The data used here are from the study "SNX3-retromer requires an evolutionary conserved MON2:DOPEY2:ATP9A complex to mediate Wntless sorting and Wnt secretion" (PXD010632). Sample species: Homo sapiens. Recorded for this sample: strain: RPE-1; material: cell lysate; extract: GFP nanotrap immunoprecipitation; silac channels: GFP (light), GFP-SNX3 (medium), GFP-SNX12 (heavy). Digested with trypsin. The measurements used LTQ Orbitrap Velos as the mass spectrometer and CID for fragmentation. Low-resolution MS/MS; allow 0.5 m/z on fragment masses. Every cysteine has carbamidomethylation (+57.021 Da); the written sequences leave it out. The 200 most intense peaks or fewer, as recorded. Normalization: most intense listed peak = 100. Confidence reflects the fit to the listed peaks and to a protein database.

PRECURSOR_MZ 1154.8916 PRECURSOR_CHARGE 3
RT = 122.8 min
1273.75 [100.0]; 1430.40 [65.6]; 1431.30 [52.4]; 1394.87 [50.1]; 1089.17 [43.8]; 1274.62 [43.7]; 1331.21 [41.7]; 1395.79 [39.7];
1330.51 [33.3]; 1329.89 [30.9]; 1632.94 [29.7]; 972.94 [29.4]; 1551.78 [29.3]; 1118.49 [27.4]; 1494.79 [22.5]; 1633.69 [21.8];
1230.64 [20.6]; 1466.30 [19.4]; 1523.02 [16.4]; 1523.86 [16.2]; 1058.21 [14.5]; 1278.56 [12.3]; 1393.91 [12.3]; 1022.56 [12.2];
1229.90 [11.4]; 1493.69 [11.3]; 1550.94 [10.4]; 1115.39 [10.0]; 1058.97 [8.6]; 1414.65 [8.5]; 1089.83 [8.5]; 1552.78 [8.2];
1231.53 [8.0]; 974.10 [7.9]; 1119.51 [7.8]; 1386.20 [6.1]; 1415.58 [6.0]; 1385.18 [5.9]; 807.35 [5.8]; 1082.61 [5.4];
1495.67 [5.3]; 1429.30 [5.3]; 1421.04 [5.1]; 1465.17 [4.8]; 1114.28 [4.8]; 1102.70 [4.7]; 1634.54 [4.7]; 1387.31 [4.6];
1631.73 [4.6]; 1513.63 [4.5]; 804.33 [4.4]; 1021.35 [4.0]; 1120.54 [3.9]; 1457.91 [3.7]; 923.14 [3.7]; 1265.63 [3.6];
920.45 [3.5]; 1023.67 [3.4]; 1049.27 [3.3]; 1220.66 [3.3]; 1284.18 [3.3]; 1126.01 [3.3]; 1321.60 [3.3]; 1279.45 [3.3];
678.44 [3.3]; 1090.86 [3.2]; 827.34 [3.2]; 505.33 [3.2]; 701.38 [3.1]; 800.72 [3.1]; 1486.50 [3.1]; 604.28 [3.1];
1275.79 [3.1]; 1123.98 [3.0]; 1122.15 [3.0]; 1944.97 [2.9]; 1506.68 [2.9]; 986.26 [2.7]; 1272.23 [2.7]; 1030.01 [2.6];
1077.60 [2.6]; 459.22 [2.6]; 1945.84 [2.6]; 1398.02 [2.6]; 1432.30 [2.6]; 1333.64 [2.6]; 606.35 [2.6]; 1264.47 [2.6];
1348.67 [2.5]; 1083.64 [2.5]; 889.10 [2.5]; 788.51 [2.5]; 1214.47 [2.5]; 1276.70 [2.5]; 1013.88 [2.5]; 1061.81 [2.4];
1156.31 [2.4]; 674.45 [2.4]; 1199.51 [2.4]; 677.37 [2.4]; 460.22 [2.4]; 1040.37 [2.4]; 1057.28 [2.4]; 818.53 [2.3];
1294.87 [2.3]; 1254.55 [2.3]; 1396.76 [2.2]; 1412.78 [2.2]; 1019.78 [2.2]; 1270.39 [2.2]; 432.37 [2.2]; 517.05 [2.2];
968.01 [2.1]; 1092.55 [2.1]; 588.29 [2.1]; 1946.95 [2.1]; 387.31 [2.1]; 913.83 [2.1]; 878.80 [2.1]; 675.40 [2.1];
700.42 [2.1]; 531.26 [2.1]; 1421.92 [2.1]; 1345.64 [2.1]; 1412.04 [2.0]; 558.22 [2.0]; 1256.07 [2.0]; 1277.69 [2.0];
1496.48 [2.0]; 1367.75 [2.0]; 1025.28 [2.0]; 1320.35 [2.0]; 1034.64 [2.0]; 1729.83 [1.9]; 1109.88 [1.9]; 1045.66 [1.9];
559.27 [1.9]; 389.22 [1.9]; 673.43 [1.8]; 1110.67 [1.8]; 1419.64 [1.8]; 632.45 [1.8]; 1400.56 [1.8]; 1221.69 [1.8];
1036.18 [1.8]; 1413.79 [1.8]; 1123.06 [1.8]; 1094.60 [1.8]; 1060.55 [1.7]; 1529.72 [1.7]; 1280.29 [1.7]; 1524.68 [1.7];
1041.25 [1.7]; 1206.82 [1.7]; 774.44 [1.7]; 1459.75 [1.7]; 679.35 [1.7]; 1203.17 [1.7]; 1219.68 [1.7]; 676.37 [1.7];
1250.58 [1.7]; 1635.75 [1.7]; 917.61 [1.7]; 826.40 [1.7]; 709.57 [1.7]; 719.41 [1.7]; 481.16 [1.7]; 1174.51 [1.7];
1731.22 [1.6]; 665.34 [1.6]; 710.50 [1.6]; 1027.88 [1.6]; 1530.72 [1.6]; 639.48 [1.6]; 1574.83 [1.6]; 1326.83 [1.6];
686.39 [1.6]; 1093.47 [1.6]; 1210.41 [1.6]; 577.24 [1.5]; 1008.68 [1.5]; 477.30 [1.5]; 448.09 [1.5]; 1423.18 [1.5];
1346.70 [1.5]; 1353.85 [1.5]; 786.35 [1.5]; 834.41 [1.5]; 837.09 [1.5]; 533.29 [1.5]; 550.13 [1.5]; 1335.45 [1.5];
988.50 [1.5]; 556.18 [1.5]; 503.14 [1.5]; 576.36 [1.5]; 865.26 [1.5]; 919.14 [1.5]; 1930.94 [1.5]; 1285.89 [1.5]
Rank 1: VVYGGGAAEISCALAVSQEADK(+8)CPTLEQYAMR(+10), 99%
Modifications: a heavy SILAC label on K22 and a heavy SILAC label on R32; Error: +4.2 ppm; Share of listed intensity explained: 40%; Bonds covered: 18 of 31; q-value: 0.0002; Taxon: Homo sapiens
Assignments: 387.31 = y3, 604.28 = b7, 678.44 = y5, 679.35 = y5+i, 804.33 = b9, 807.35 = y6, 920.45 = y7, 972.94 = y16²⁺, 1022.56 = y17²⁺, 1058.21 = y18²⁺, 1089.17 = y30³⁺, 1118.49 = y9, 1119.51 = y9+i, 1229.90 = y21²⁺, 1272.23 = b25²⁺, 1273.75 = y22²⁺, 1278.56 = y10, 1279.45 = y10+i, 1330.51 = y23²⁺, 1348.67 = b14, 1394.87 = y24²⁺, 1414.65 = y11, 1415.58 = y11+i, 1430.40 = y25²⁺, 1523.02 = y28²⁺, 1550.94 = y29²⁺, 1632.94 = y30²⁺, 1944.97 = y16, 1945.84 = y16+i